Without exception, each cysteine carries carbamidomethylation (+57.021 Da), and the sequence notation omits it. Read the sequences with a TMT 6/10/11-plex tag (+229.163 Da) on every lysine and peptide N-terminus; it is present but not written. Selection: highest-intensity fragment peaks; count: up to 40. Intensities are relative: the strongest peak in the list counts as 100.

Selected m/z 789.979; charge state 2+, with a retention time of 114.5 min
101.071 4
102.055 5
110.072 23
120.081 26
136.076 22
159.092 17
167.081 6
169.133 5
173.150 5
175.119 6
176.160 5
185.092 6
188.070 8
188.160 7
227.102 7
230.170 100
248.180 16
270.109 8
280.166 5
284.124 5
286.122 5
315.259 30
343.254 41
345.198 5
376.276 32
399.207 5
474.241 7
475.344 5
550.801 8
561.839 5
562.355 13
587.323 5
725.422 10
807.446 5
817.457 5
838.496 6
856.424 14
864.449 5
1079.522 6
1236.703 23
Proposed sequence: IPMGLLYWK
Reliability: 99%
Chemical formula: C72[13C]8H125N13[15N]2O15S
Matched intensity: 58%
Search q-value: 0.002
Cleavage: one end was not made by the enzyme
Order taken from the database: P2-L5
Peak identities:
101.071 4 none
102.055 5 none
110.072 23 none
120.081 26 none
136.076 22 imm(Y)
159.092 17 imm(W)
167.081 6 none
169.133 5 none
173.150 5 none
175.119 6 none
176.160 5 none
185.092 6 none
188.070 8 none
188.160 7 none
227.102 7 none
230.170 100 whole tag
248.180 16 none
270.109 8 none
280.166 5 none
284.124 5 none
286.122 5 int. PMG
315.259 30 a1
343.254 41 b1
345.198 5 none
376.276 32 y1
399.207 5 int. PMGL
474.241 7 none
475.344 5 none
550.801 8 none
561.839 5 none
562.355 13 y2
587.323 5 none
725.422 10 y3
807.446 5 none
817.457 5 none
838.496 6 y4
856.424 14 none
864.449 5 none
1079.522 6 none
1236.703 23 y8

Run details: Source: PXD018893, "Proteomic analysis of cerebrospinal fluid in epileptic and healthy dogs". Sample organism: Canis lupus familiaris. Cerebrospinal fluid proteomes of healthy dogs, dogs with idiopathic epilepsy with or without antiepileptic medication, and dogs with seizures due to structural brain abnormalities were compared. Individual samples were TMT-labelled and multiplexed with a pooled internal standard. The sample: material: cerebrospinal fluid. Digest: trypsin. Run on Q Exactive Plus.